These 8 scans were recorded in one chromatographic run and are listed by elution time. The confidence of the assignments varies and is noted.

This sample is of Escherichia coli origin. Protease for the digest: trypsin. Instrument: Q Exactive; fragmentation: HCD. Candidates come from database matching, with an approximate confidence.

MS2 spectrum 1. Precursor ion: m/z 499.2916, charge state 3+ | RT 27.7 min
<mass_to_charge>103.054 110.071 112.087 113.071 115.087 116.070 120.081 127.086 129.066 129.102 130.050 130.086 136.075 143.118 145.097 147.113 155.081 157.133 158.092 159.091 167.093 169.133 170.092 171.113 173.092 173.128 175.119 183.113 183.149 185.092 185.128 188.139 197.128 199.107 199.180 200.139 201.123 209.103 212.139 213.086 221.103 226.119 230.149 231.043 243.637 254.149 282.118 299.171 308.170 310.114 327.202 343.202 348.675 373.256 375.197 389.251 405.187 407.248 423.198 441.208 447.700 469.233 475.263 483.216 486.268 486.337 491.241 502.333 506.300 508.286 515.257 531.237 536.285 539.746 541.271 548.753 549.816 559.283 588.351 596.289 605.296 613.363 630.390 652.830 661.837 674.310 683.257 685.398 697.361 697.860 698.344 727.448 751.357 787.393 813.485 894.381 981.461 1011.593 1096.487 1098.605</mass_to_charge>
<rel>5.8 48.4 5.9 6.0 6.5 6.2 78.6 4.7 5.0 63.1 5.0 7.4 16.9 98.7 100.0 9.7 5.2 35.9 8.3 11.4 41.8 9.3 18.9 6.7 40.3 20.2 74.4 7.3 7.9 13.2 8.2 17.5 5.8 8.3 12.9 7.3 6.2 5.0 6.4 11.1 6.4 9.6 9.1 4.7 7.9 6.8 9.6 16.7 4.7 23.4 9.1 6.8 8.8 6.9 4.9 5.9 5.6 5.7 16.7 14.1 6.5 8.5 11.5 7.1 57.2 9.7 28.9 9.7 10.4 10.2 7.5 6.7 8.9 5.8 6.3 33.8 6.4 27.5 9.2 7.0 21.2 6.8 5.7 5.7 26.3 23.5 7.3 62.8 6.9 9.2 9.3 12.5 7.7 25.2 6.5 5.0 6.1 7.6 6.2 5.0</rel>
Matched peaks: 112.087 [R-NH3 immonium], 143.118 [a1], 158.092 [y1-NH3], 171.113 [b1], 175.119 [y1], 299.171 [b2], 327.202 [internal PTK], 343.202 [y6²⁺], 407.248 [y7²⁺], 475.263 [y4], 506.300 [y9²⁺], 549.816 [y10²⁺], 588.351 [y5], 685.398 [y6], 813.485 [y7], 1011.593 [y9]
ID: (+57.02)-IQVSPTKPLATQR (confidence 0.90)
Explained intensity: 22%; Taxon: Escherichia coli

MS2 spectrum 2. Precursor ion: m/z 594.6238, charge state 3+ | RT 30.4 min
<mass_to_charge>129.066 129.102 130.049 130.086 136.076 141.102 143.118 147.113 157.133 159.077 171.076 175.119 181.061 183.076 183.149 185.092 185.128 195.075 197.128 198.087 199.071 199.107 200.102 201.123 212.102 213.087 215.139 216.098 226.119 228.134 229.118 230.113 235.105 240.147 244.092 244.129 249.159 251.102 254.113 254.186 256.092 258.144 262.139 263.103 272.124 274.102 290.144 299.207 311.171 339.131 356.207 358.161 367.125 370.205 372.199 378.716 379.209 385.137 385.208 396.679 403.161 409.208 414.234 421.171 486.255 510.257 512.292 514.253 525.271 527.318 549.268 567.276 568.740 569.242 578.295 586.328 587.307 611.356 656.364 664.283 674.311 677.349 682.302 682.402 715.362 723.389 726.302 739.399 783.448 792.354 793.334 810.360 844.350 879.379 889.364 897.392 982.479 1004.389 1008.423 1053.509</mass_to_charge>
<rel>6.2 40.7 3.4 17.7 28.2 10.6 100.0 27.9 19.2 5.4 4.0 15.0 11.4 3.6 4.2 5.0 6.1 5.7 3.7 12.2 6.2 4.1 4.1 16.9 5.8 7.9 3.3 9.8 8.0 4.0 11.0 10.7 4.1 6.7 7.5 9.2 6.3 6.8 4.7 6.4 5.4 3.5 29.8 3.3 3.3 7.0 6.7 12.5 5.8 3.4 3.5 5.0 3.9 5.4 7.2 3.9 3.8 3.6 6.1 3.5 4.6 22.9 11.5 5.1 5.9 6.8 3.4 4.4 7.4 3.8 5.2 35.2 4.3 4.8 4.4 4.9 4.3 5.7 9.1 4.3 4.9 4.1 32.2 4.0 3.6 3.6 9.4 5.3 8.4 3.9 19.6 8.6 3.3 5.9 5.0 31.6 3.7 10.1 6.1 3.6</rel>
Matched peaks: 129.102 [y1-H2O], 130.086 [y1-NH3], 141.102 [b2-H2O²⁺], 143.118 [a1], 147.113 [y1], 159.077 [internal GT], 198.087 [internal QS-H2O], 199.107 [b3-NH3²⁺], 201.123 [internal DL-CO], 212.102 [internal TQ-H2O], 216.098 [internal QS], 229.118 [internal DL], 230.113 [internal TQ], 235.105 [internal FD-CO], 244.092 [internal QD], 244.129 [y2-H2O], 256.092 [internal DGT-H2O], 262.139 [y2], 263.103 [internal FD], 274.102 [internal DGT], 299.207 [b2], 358.161 [internal DLE], 370.205 [b6-H2O²⁺], 379.209 [b6²⁺], 396.679 [y7-H2O²⁺], 409.208 [y3], 414.234 [b3], 421.171 [internal DGTF], 486.255 [internal KDLE], 510.257 [y4], 527.318 [b4], 549.268 [y5-H2O], 567.276 [y5], 656.364 [b5], 682.302 [y6], 739.399 [b6-H2O], 792.354 [y7-H2O], 793.334 [y7-NH3], 810.360 [y7], 879.379 [y8-H2O], 897.392 [y8], 1008.423 [y9-NH3]
ID: (+57.02)-LKDLETQSQDGTFDK (confidence 0.65); alternatively LK(+57.02)DLETQSQDGTFDK (confidence 0.10)
The peaks do not settle the modification site.

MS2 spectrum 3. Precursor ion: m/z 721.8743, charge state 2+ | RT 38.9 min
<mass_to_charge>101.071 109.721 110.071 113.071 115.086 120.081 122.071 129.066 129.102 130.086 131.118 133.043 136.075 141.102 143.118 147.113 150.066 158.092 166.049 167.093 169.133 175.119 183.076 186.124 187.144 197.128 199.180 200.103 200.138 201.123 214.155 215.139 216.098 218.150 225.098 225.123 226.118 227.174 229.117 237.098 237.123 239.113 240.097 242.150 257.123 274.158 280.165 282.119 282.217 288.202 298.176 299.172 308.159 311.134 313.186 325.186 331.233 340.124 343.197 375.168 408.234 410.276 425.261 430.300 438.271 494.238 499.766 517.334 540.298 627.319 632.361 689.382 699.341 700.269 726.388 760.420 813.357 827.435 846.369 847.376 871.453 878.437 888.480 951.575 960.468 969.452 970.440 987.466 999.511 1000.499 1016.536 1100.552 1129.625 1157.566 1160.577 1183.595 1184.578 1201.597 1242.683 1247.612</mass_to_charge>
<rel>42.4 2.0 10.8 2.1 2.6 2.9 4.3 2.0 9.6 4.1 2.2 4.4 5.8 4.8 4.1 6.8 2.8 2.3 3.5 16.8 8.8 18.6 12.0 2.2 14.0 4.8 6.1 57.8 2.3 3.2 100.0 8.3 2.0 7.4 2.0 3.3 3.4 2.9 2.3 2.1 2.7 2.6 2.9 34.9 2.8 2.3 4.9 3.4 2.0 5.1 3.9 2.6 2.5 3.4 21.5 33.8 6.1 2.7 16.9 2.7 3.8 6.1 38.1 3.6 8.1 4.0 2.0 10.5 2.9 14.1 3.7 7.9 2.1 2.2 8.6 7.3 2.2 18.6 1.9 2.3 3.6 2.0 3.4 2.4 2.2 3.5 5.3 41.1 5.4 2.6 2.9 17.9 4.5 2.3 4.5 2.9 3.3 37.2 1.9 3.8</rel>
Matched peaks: 101.071 [a1], 110.071 [H immonium], 129.066 [b1], 133.043 [C(cam) immonium], 158.092 [y1-NH3], 175.119 [y1], 187.144 [internal LT-CO], 197.128 [internal LT-H2O], 201.123 [internal TV], 214.155 [a2], 215.139 [internal LT], 242.150 [b2], 288.202 [y2], 325.186 [b3-H2O], 340.124 [internal SDH], 343.197 [b3], 375.168 [internal TIC(+57.02)], 408.234 [y3-NH3], 425.261 [y3], 438.271 [b4-H2O], 494.238 [y8²⁺], 627.319 [y5], 726.388 [y6], 827.435 [y7], 969.452 [y8-H2O], 970.440 [y8-NH3], 987.466 [y8], 1100.552 [y9], 1183.595 [y10-H2O], 1184.578 [y10-NH3], 1201.597 [y10]
ID: (+57.02)-ALTIC(+57.02)TVSDHIR (confidence 0.75)

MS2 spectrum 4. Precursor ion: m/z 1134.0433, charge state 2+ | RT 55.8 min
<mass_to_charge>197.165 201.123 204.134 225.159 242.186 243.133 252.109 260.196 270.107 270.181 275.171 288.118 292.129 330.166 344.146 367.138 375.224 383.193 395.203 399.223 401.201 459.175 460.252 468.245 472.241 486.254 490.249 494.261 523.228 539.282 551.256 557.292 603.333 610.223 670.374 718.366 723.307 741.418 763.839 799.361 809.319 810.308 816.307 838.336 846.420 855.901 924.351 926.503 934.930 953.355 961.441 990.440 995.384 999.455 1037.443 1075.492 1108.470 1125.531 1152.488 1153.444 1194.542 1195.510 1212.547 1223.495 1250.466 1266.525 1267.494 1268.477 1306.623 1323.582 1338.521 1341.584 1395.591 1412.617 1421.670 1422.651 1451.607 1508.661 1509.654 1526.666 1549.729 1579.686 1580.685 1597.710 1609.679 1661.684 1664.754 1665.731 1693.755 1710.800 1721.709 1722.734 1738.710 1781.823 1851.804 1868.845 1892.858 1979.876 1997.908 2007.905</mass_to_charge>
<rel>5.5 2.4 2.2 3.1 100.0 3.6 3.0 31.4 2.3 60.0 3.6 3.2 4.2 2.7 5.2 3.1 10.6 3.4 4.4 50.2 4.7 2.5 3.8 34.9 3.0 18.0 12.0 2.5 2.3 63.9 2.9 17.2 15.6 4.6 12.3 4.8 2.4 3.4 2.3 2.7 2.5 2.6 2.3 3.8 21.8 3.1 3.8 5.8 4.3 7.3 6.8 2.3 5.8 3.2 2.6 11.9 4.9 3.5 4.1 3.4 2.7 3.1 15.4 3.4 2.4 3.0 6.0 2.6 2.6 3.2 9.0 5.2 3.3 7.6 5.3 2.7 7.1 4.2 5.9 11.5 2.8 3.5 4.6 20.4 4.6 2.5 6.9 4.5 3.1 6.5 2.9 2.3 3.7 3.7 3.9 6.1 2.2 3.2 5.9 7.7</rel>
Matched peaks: 242.186 [a2], 243.133 [internal LE], 252.109 [internal HN], 260.196 [y2], 270.107 [internal ESA-H2O], 270.181 [b2], 288.118 [internal ESA], 330.166 [internal LES], 344.146 [internal DID], 367.138 [internal HND], 375.224 [y3], 399.223 [b3], 401.201 [internal LESA], 459.175 [internal DIDD], 468.245 [b4-H2O], 472.241 [y4-H2O], 486.254 [b4], 490.249 [y4], 539.282 [b5-H2O], 557.292 [b5], 603.333 [y5], 670.374 [b6], 718.366 [y6], 741.418 [b7], 763.839 [y14²⁺], 799.361 [y15²⁺], 846.420 [y8], 855.901 [y16²⁺], 926.503 [b9], 934.930 [y18²⁺], 961.441 [y9], 990.440 [y19-H2O²⁺], 999.455 [y19²⁺], 1075.492 [y10], 1125.531 [precursor-NH3²⁺], 1194.542 [y11-H2O], 1195.510 [y11-NH3], 1212.547 [y11], 1306.623 [b12], 1323.582 [y12-H2O], 1341.584 [y12], 1395.591 [y13-NH3], 1412.617 [y13], 1421.670 [b13], 1508.661 [y14-H2O], 1509.654 [y14-NH3], 1526.666 [y14], 1549.729 [b15], 1579.686 [y15-H2O], 1580.685 [y15-NH3], 1597.710 [y15], 1664.754 [b16], 1693.755 [y16-NH3], 1710.800 [y16], 1781.823 [y17], 1851.804 [y18-NH3], 1868.845 [y18], 1892.858 [b18], 1979.876 [y19-H2O], 1997.908 [y19], 2007.905 [b19]
ID: (+57.02)-VLESAIANAEHNDGADIDDLK (confidence 0.75)

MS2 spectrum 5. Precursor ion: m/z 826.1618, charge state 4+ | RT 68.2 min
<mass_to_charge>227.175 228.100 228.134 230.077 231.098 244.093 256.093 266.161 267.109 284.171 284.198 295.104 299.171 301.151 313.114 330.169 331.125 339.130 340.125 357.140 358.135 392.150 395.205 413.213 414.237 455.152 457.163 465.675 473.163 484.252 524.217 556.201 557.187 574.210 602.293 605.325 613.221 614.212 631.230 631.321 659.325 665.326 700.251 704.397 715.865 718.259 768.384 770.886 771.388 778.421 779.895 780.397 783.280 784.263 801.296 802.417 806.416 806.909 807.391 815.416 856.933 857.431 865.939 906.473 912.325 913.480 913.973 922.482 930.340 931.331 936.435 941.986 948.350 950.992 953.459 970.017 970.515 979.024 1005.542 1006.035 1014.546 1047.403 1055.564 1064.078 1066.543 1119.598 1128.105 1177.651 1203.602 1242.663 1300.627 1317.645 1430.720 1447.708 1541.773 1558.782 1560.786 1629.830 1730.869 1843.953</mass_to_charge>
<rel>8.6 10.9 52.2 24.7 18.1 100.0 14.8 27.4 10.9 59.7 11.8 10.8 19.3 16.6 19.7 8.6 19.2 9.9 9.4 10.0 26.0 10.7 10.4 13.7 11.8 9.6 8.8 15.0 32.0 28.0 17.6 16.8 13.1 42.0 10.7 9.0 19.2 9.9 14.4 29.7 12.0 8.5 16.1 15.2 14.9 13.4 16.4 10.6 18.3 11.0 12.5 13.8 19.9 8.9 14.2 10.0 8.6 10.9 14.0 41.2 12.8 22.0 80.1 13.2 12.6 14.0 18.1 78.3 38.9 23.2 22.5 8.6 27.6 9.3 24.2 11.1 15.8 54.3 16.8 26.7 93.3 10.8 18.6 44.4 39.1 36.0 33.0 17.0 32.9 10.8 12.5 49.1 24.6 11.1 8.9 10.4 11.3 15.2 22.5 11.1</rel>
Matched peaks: 227.175 [internal LL], 228.134 [internal VQ], 230.077 [internal ND], 231.098 [internal TE], 244.093 [b2], 266.161 [y2-H2O], 267.109 [internal EH], 284.171 [y2], 284.198 [internal VAL], 299.171 [internal QVA], 301.151 [internal TAQ], 313.114 [internal NDT-H2O], 331.125 [internal NDT], 340.125 [b3-H2O], 358.135 [b3], 395.205 [y3-H2O], 413.213 [y3], 414.237 [internal LTAQ], 455.152 [b4-H2O], 473.163 [b4], 484.252 [y4], 556.201 [b5-H2O], 557.187 [b5-NH3], 574.210 [b5], 613.221 [b6-H2O], 614.212 [b6-NH3], 631.230 [b6], 631.321 [y5], 659.325 [y11²⁺], 700.251 [b7-H2O], 715.865 [y12²⁺], 718.259 [b7], 768.384 [y6], 770.886 [y13-H2O²⁺], 771.388 [y13-NH3²⁺], 779.895 [y13²⁺], 780.397 [y13²⁺ 13C], 801.296 [b8-H2O], 806.416 [y14-H2O²⁺], 806.909 [y14-NH3²⁺], 807.391 [y7-H2O], 815.416 [y14²⁺], 856.933 [y15-H2O²⁺], 857.431 [y15-NH3²⁺], 865.939 [y15²⁺], 913.480 [y16-H2O²⁺], 913.973 [y16-NH3²⁺], 922.482 [y16²⁺], 930.340 [b9-H2O], 931.331 [b9-NH3], 936.435 [y8-NH3], 948.350 [b9], 953.459 [y8], 970.017 [y17-H2O²⁺], 970.515 [y17-NH3²⁺], 979.024 [y17²⁺], 1005.542 [y18-H2O²⁺], 1006.035 [y18-NH3²⁺], 1014.546 [y18²⁺], 1055.564 [y19-NH3²⁺], 1064.078 [y19²⁺], 1066.543 [y9], 1119.598 [y20-NH3²⁺], 1128.105 [y20²⁺], 1177.651 [y21²⁺], 1203.602 [y10], 1300.627 [y11-NH3], 1317.645 [y11], 1430.720 [y12], 1541.773 [y13-NH3], 1558.782 [y13], 1629.830 [y14], 1730.869 [y15], 1843.953 [y16]
ID: (+57.02)-DANDTGSTEVQVALLTAQINHLQGHFAEHK (confidence 0.60); alternatively D(+57.02)ANDTGSTEVQVALLTAQINHLQGHFAEHK (confidence 0.10)
The peaks do not settle the modification site.

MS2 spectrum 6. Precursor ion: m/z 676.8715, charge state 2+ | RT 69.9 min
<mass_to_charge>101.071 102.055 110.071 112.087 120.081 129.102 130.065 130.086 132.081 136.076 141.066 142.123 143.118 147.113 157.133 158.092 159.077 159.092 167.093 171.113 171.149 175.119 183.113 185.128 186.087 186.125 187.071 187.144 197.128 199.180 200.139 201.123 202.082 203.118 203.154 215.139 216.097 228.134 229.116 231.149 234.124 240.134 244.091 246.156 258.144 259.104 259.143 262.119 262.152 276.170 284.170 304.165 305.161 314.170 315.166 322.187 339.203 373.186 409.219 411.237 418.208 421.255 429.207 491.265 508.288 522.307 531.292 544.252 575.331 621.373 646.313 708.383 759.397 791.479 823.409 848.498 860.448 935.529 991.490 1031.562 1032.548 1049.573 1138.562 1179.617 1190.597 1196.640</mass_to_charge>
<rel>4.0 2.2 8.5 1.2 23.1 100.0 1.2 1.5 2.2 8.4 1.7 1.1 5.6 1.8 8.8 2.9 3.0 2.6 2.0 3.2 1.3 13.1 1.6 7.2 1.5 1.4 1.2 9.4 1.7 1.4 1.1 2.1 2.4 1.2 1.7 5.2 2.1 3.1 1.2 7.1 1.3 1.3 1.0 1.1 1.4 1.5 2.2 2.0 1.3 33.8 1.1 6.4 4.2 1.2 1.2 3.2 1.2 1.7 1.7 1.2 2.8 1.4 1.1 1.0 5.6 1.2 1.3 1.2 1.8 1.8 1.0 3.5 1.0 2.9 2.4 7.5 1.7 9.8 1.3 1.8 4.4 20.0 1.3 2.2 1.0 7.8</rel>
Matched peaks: 112.087 [R-NH3 immonium], 120.081 [F immonium], 129.102 [a1], 143.118 [internal GL-CO], 158.092 [y1-NH3], 171.113 [internal GL], 175.119 [y1], 183.113 [internal IS-H2O], 201.123 [internal IS], 202.082 [internal NS], 228.134 [internal GLG], 234.124 [internal FN-CO], 240.134 [internal SGL-H2O], 258.144 [internal SGL], 259.104 [internal NSG], 262.119 [internal FN], 276.170 [a2], 304.165 [b2], 305.161 [y2-NH3], 315.166 [internal SGLG], 322.187 [y2], 418.208 [b3], 421.255 [y3], 491.265 [y4-NH3], 508.288 [y4], 544.252 [b5-H2O], 621.373 [y5], 791.479 [y7], 848.498 [y8], 935.529 [y9], 1032.548 [y10-NH3], 1049.573 [y10], 1179.617 [y11-NH3], 1196.640 [y11]
ID: (+57.02)-VFNSGLGISVFR (confidence 0.85)
Explained intensity: 69%

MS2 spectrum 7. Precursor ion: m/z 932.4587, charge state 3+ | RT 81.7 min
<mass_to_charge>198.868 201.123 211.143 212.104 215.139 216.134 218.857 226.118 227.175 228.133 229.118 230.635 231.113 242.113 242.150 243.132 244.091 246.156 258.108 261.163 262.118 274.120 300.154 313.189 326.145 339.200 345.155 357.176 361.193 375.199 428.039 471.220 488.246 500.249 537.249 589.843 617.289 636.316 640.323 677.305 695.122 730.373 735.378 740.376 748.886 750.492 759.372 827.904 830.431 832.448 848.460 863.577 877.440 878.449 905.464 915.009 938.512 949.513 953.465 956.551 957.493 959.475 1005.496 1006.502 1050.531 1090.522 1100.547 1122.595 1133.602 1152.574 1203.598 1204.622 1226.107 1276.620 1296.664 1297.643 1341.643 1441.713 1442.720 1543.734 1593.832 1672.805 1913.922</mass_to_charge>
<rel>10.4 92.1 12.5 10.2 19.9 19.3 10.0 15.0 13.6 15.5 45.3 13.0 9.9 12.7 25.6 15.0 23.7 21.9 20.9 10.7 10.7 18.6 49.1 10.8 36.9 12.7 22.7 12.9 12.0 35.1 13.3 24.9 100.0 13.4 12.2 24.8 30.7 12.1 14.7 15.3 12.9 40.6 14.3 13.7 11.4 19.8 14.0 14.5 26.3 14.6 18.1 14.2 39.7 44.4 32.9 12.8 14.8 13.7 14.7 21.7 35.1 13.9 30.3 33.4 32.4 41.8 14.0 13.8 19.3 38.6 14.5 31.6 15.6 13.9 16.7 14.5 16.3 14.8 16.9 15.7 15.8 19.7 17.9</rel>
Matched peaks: 246.156 [y2], 326.145 [b5-H2O], 357.176 [internal ENL], 375.199 [y3], 537.249 [y9-NH3²⁺], 677.305 [b8-H2O], 827.904 [y14-NH3²⁺], 830.431 [y7], 959.475 [y8], 1050.531 [y18²⁺], 1090.522 [y9], 1152.574 [y20²⁺], 1203.598 [y10], 1226.107 [y21²⁺], 1276.620 [y22²⁺], 1441.713 [y12], 1442.720 [y12 13C], 1913.922 [y16]
ID: GGAGTFGFSVLQ(+0.98)ETTHLMENLLDEAR with an M+1 precursor (confidence 0.60); alternatively GGAGTFGFSVLQETTHLMENLLDEAR with an M+2 precursor (confidence 0.25)
A deamidated peptide is hard to tell from a heavier isotope of the unmodified one.
Taxon: Escherichia coli

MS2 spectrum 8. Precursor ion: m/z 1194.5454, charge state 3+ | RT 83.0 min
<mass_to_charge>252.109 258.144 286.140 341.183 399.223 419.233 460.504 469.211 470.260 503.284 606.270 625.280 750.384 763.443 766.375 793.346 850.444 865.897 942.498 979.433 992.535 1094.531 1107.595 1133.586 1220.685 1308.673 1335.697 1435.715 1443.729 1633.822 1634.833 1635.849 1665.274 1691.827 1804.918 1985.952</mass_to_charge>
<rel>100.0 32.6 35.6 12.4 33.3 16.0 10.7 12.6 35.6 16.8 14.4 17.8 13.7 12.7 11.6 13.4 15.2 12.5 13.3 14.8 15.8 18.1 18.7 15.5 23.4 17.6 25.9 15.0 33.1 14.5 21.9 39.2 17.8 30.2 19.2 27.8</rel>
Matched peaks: 252.109 [b2], 625.280 [b5], 1107.595 [y9], 1220.685 [y10], 1335.697 [y11], 1635.849 [y13]
ID: HNPEFTMMELYMAYADYHDLIELTESLFR with an M+2 precursor (confidence 0.60)